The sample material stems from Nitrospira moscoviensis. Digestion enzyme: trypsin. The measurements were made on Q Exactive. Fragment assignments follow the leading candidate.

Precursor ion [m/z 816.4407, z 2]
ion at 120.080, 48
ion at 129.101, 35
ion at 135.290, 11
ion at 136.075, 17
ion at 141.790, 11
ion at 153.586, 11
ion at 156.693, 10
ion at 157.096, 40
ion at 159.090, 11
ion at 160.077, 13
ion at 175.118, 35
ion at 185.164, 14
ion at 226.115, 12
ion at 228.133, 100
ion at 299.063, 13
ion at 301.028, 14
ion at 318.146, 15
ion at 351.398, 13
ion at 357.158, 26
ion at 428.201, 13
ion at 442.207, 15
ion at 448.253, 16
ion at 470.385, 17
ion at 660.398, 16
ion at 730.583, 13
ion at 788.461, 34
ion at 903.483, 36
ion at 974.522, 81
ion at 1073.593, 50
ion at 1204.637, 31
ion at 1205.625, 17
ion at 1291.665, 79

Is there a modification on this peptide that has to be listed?
No modifications to list.

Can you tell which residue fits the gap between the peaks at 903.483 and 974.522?
The peaks are 71.039 apart, matching alanine (A) with residue mass 71.037.

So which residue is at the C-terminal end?
Arginine [R].

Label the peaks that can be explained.
175.118: y1 +R | 448.253: y4 +TAT | 660.398: y6 +LV | 788.461: y7 +Q | 903.483: y8 +D | 974.522: y9 +A | 1073.593: y10 +V | 1204.637: y11 +M | 1291.665: y12 +S | 157.096: b2 +VG | 228.133: b3 +A | 129.101: a2 | 318.146: internal-SMV

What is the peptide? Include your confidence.
VGAISMVADQLVTATR (confidence 99%)

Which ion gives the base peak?
The ion at m/z 228.133 is b3, corresponding to the first 3 residues (VGA), charge 1+.

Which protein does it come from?
Citrate transporter-like domain-containing protein (NITMOv2_2433, A0A0K2GD10), residues 305 to 320.

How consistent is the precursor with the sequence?
The theoretical value, m/z 816.4429, yields a relative error of -2.7 ppm.